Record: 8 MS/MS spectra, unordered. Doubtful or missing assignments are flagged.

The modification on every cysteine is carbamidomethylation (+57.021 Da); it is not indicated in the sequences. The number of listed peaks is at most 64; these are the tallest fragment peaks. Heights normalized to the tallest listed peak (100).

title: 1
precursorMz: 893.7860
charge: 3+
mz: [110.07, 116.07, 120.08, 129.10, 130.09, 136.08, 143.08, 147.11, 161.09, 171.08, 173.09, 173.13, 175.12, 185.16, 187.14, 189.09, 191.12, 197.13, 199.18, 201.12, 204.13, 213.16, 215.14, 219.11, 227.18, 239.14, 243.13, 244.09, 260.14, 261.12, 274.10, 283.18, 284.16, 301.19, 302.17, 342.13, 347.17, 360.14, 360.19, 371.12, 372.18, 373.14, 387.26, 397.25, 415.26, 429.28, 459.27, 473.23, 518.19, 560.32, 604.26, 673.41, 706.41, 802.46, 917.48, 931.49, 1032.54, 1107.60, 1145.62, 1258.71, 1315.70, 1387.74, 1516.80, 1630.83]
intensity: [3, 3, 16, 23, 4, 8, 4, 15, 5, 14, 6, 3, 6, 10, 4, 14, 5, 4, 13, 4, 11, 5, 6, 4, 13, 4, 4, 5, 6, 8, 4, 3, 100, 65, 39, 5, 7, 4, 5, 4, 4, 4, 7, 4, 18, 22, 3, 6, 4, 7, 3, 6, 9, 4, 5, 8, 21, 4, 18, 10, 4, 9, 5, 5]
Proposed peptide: STLLVDN(+0.98)GTFNEELLTEELMKPGK (prob. 0.90)
Formula: C117H191N27O42S
Intensity explained: 84%
Order taken from the database: S1-T2, V5-F10
Fragment ions: {"b3-H2O": 284.16, "y3": 301.19, "b3": 302.17, "y1-H2O": 129.10, "y4": 429.28, "y9": 1032.54, "b4": 415.26, "y10": 1145.62, "imm. F": 120.08, "y1": 147.11, "b2": 189.09, "b2-H2O": 171.08, "int LL": 227.18, "int LL-CO": 199.18, "y2": 204.13, "int LV-CO": 185.16, "y11": 1258.71, "y12": 1387.74, "y8": 931.49, "y5": 560.32, "a4": 387.26, "int TL": 215.14, "int LTEE": 473.23, "y6": 673.41, "int MK": 260.14, "y14": 1630.83, "a2": 161.09, "int TEE-H2O": 342.13, "int NE": 244.09, "int LV": 213.16, "y13": 1516.80, "int EEL": 372.18, "int TL-CO": 187.14, "y7": 802.46, "y1-NH3": 130.09, "int TL-H2O": 197.13, "int TEE": 360.14, "int NEE": 373.14, "b4-H2O": 397.25, "int N(+0.98)GT": 274.10, "int EL": 243.13, "y3-H2O": 283.18}

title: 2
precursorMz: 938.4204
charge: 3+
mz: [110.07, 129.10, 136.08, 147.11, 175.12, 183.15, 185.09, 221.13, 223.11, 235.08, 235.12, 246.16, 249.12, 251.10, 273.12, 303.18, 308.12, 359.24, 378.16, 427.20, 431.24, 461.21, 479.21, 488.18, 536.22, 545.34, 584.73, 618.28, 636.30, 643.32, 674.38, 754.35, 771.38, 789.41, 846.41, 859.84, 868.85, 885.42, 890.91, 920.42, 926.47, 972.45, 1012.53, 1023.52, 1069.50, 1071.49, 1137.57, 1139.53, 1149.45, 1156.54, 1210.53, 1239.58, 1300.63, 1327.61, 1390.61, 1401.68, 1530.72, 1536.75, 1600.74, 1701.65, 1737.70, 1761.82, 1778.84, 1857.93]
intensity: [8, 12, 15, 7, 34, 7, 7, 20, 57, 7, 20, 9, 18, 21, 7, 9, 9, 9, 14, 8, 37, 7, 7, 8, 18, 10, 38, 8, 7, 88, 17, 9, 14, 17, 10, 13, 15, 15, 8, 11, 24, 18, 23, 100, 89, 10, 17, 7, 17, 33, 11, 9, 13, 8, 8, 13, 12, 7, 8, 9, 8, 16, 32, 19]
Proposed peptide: SYGTNLSEDKDPLSM(+15.99)SPSNQPDQQR as its M+3 isotope (prob. 0.75); or SYGTN(+0.98)LSEDKDPLSM(+15.99)SPSNQPDQQR as its M+2 isotope (prob. 0.15)
Fragment ions (top candidate): {"y9": 1069.50, "y5": 643.32, "a2": 223.11, "y3": 431.24, "y1": 175.12, "y10": 1156.54, "b2": 251.10, "y8": 972.45, "imm. Y": 136.08, "y7": 885.42, "y6": 771.38, "b11": 1210.53, "b14²⁺": 754.35, "b3": 308.12, "y11-CH4SO": 1239.58, "y2": 303.18, "y14": 1600.74, "int PSNQ": 427.20, "b6-H2O": 618.28, "y12": 1390.61, "int SM(+15.99)": 235.08, "int SP": 185.09, "int GTN": 273.12, "b6": 636.30}

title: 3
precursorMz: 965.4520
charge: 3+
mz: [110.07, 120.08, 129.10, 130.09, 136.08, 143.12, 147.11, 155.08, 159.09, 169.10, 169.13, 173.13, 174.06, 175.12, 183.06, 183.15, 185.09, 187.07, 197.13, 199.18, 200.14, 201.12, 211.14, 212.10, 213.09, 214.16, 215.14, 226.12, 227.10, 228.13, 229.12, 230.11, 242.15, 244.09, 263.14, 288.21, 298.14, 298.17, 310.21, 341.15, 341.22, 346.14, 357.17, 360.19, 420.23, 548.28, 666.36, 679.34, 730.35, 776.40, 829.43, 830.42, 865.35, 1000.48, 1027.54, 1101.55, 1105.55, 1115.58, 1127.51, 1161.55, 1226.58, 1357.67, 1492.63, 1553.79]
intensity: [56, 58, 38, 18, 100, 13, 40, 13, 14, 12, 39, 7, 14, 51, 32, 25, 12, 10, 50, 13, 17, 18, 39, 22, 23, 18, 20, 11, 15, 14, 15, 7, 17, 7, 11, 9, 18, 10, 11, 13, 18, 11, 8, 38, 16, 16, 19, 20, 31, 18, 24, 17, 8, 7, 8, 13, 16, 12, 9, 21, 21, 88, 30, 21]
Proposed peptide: QLGEMSHTYLTTYDFSELDIQCLK as its M+2 isotope (prob. 0.85)
Formula: C127H194N30O43S2
Intensity explained: 29%
Source protein: SFRICE_004378 (LOC118263119, A0A2H1WPJ0)
Residues: 125-148
Species: Spodoptera frugiperda
Order taken from the database: Q1-L2, G3-F15, S16-L18, D19-I20, C22-L23
Fragment ions: {"imm. Y": 136.08, "imm. F": 120.08, "imm. H": 110.07, "y1": 147.11, "y1-H2O": 129.10, "y1-NH3": 130.09, "y6": 776.40, "a2": 214.16, "b2": 242.15, "y9": 1105.55, "y3": 420.23, "y4": 548.28}

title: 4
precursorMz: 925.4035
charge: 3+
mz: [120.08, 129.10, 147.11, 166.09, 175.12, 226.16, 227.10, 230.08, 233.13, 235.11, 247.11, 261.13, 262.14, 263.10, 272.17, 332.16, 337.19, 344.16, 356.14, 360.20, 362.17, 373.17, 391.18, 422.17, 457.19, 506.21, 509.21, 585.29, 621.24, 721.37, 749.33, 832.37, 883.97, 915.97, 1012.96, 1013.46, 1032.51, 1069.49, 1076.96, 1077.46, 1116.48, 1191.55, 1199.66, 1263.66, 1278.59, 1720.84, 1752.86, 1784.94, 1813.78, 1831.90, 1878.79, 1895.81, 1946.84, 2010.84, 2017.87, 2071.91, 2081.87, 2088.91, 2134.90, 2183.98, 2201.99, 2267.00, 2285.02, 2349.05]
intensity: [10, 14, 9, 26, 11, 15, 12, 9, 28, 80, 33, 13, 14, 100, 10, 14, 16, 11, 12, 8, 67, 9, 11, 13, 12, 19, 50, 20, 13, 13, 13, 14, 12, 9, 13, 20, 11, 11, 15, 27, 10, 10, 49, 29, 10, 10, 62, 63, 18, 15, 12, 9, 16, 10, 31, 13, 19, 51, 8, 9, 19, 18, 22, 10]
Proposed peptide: DFVM(+15.99)IAADQSNSHSIM(+31.99)VMKDDEDK (prob. 0.65); or DFVM(+15.99)IAADQSNSHSIMVM(+31.99)KDDEDK (prob. 0.25)
Source protein: Proteasome subunit beta (LOC118281880, A0A2H1VJ26)
Residues: 16-39
Species: Spodoptera frugiperda
Fragment ions (top candidate): {"b2": 263.10, "a2": 235.11, "b3": 362.17, "b4": 509.21, "b10-NH3": 1077.46, "y4": 506.21, "y18": 2081.87, "y19²⁺": 1076.96, "y2": 262.14, "int M(+15.99)IA": 332.16, "y1-H2O": 129.10, "y5": 621.24, "y6": 749.33, "y16-NH3": 1878.79, "b3-H2O": 344.16, "y3": 391.18, "y21-CH4SO": 2349.05, "imm. F": 120.08, "y17": 2010.84, "y3-H2O": 373.17, "y1": 147.11, "y16": 1895.81, "y19-H2O": 2134.90, "int VM(+15.99)I": 360.20}

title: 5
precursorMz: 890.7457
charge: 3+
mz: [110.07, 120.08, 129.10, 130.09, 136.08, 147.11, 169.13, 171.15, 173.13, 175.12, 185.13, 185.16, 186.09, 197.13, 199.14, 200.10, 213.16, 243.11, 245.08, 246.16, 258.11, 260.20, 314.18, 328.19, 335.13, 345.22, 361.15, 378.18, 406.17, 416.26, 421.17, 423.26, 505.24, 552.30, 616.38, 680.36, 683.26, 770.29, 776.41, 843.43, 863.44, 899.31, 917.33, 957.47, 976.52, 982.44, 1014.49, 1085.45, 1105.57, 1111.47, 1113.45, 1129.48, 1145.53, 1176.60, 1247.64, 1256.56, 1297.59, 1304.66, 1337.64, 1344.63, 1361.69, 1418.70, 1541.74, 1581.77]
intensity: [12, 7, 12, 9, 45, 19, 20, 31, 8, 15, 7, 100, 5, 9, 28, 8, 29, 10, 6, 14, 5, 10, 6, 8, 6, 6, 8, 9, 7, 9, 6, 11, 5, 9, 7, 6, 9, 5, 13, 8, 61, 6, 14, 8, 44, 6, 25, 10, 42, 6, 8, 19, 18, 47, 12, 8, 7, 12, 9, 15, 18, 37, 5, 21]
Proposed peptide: LVDEDSVHSM(+15.99)PVAQMGNYQEYLK as its M+1 isotope (prob. 0.99)
Formula: C115H177N29O40S2
Intensity explained: 39%
Order taken from the database: L1-V2, E4-S9, P11-V12, A13-Q14
Fragment ions: {"a2": 185.16, "imm. Y": 136.08, "b2": 213.16, "y8": 1014.49, "b10": 1129.48, "y1": 147.11, "y9": 1145.53, "y11": 1344.63, "imm. H": 110.07, "y1-H2O": 129.10, "y3": 423.26, "y2": 260.20, "y4": 552.30, "y1-NH3": 130.09, "y10-NH3": 1256.56, "b3": 328.19, "y6": 843.43, "y7": 957.47, "b9": 982.44, "b10-H2O": 1111.47, "int GNY": 335.13, "int YQE": 421.17, "y5": 680.36}

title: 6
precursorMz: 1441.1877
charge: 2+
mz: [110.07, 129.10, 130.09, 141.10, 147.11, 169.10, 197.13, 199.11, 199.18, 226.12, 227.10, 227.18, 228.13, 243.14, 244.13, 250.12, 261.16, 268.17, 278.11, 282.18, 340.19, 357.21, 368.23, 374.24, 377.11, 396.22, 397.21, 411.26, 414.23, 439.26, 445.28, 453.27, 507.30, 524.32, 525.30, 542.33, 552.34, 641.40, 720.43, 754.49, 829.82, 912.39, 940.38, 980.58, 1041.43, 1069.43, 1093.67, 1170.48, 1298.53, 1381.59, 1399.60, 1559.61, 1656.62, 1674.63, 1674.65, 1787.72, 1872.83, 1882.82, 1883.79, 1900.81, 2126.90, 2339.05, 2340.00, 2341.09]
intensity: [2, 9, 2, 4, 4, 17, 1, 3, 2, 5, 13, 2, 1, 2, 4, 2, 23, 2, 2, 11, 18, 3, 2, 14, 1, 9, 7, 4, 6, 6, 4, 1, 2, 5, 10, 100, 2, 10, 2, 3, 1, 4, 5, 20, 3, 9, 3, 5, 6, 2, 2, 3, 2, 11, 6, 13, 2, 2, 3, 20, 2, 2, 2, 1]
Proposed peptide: LLDDEGCHETQTCDILPELVPALNK as its M+1 isotope (prob. 0.99)
Formula: C122H198N32O44S2
Intensity explained: 88%
Source protein: UDP-glucose:glycoprotein glucosyltransferase (LOC118262403, A0A9R0CUB4)
Residues: 837-861
Species: Spodoptera frugiperda
Order taken from the database: D3-H8, T12-C13, P17-E18
Fragment ions: {"y5": 542.33, "y2": 261.16, "b16": 1900.81, "y9": 980.58, "int LPE": 340.19, "int PA": 169.10, "y3": 374.24, "b15": 1787.72, "int PE": 227.10, "int PAL": 282.18, "b14": 1674.63, "y6": 641.40, "y5-NH3": 525.30, "int PALN": 396.22, "b9": 1069.43, "y1-H2O": 129.10, "int DILP": 439.26, "b11": 1298.53, "b8": 940.38, "b10": 1170.48, "int PA-CO": 141.10, "y4": 445.28, "y1": 147.11, "y2-NH3": 244.13, "a8": 912.39, "a9": 1041.43, "y7": 754.49, "int PE-CO": 199.11, "y3-NH3": 357.21, "y10": 1093.67, "b13": 1559.61, "b16-NH3": 1883.79, "a2": 199.18, "b18": 2126.90, "b20": 2339.05, "b14-H2O": 1656.62, "y2-H2O": 243.14, "y1-NH3": 130.09, "int VPA": 268.17, "imm. H": 110.07, "b2": 227.18, "int TCD": 377.11, "int ILPE": 453.27, "int LN": 228.13, "int VP": 197.13}

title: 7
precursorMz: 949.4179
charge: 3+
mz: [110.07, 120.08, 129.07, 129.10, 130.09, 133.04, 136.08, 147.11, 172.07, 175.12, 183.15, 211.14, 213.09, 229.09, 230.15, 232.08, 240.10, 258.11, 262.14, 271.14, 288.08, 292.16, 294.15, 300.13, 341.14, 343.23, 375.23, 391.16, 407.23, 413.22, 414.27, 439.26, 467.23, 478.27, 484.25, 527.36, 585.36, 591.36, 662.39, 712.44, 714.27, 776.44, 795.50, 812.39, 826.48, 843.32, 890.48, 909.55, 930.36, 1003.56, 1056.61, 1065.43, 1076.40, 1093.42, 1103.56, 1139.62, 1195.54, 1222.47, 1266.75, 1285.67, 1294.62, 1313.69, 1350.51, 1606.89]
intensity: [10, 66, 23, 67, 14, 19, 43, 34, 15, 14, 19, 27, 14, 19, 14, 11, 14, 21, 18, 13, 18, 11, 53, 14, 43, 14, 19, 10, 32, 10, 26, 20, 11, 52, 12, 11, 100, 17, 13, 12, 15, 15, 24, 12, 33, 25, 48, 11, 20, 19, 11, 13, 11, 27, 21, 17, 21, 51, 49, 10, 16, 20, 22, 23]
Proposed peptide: GAEW(+31.99)THESYEQFDCAINNALALM(+15.99)K (prob. 0.85)
Formula: C122H180N32O43S2
Intensity explained: 59%
Order taken from the database: G1-A2, W4-H6, F12-A15
Fragment ions: {"y1-H2O": 129.10, "imm. F": 120.08, "y2": 294.15, "y4": 478.27, "b10": 1222.47, "y8": 890.48, "imm. Y": 136.08, "y1": 147.11, "y8-CH4SO": 826.48, "y3": 407.23, "b9": 1093.42, "y4-CH4SO": 414.27, "b7": 843.32, "b2": 129.07, "b11": 1350.51, "b3": 258.11, "b8": 930.36, "int NN": 229.09, "y9": 1003.56, "imm. C(cam)": 133.04, "y5": 591.36, "y7": 776.44, "b6": 714.27, "y1-NH3": 130.09, "y2-CH4SO": 230.15, "int NNA": 300.13, "y3-CH4SO": 343.23, "b3-H2O": 240.10, "y6": 662.39, "a9": 1065.43, "y5-CH4SO": 527.36, "int CA": 232.08, "int AINN": 413.22, "imm. H": 110.07, "int QFD": 391.16}

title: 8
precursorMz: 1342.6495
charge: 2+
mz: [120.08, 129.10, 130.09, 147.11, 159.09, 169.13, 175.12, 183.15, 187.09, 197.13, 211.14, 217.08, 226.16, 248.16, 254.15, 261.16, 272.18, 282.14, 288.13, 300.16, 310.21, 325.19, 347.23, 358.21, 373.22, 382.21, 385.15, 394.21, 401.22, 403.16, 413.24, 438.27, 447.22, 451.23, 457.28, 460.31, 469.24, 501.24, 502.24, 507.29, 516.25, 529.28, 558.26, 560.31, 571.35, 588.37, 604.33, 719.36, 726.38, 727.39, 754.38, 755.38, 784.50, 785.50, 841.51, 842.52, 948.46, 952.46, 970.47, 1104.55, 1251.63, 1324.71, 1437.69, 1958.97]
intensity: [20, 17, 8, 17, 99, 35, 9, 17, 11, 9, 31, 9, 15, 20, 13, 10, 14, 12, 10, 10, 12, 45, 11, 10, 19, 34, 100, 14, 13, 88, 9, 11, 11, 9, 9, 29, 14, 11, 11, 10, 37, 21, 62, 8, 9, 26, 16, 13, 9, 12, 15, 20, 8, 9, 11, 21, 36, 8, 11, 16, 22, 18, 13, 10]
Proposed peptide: DTWIFPLVQ(+0.98)MGEFGITQDEQVTK as its M+1 isotope (prob. 0.85)
Formula: C122H183N27O39S
Intensity explained: 42%
Order taken from the database: D1-T2, F5-I15, T16-Q17, E19-Q20
Fragment ions: {"b3-H2O": 385.15, "imm. W": 159.09, "b3": 403.16, "b4": 516.25, "y8": 948.46, "imm. F": 120.08, "y2": 248.16, "y1-H2O": 129.10, "y1": 147.11, "y5": 604.33, "int TWI": 401.22, "y6": 719.36, "int PLV": 310.21, "int EFGI": 447.22, "y3": 347.23, "int IFP": 358.21, "y4-H2O": 457.28, "b2": 217.08, "y1-NH3": 130.09}

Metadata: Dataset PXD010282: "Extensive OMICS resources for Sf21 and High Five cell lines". Organisms in this study: Spodoptera frugiperda and Trichoplusia ni. Cleavage enzyme: trypsin. Peaks come from MaxQuant's processed lists, in which most multiply charged fragments are given as 1+.